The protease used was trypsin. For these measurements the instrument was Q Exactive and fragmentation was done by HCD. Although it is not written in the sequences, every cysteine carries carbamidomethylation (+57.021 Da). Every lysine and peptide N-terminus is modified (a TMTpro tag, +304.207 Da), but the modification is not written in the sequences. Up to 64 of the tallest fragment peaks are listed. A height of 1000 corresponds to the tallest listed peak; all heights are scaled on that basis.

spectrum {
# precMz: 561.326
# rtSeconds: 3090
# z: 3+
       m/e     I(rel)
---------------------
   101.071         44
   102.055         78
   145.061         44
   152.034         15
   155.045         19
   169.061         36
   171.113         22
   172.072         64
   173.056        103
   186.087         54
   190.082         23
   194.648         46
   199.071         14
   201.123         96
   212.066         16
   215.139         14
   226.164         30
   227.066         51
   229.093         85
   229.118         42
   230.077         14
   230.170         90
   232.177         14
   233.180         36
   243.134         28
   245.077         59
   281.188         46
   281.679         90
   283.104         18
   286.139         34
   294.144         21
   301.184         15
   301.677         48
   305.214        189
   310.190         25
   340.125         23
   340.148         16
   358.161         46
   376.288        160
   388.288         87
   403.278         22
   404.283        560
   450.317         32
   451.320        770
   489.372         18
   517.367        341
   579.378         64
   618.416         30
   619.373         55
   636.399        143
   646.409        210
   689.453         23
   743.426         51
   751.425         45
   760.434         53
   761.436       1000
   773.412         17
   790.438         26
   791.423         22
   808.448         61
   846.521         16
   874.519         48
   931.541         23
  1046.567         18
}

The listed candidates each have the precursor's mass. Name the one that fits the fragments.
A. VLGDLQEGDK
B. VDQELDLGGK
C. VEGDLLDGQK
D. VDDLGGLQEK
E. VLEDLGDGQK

Answer: E

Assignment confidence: confident
Matched peaks: 101.07 = Q immonium | 102.06 = E immonium | 145.06 = int. GD-CO | 171.11 = int. LG | 173.06 = int. GD | 186.09 = int. GQ | 201.12 = int. DL-CO | 215.14 = int. LE-CO | 226.16 = y1 2+ | 227.07 = int. ED-H2O | 229.12 = int. DL | 230.08 = int. GDG | 243.13 = int. LE | 245.08 = int. ED | 281.68 = y2-NH3 2+ | 286.14 = int. DLG | 305.21 = cleaved tag | 310.19 = y3-NH3 2+ | 340.15 = int. LED-H2O | 358.16 = int. LED | 376.29 = a1 | 404.28 = b1 | 451.32 = y1 | 489.37 = a2 | 517.37 = b2 | 579.38 = y2 | 618.42 = a3 | 619.37 = y3-NH3 | 636.40 = y3 | 646.41 = b3 | 743.43 = b4-H2O | 751.43 = y4 | 761.44 = b4 | 790.44 = y5-H2O | 791.42 = y5-NH3 | 808.45 = y5 | 846.52 = a5 | 874.52 = b5 | 931.54 = b6 | 1046.57 = b7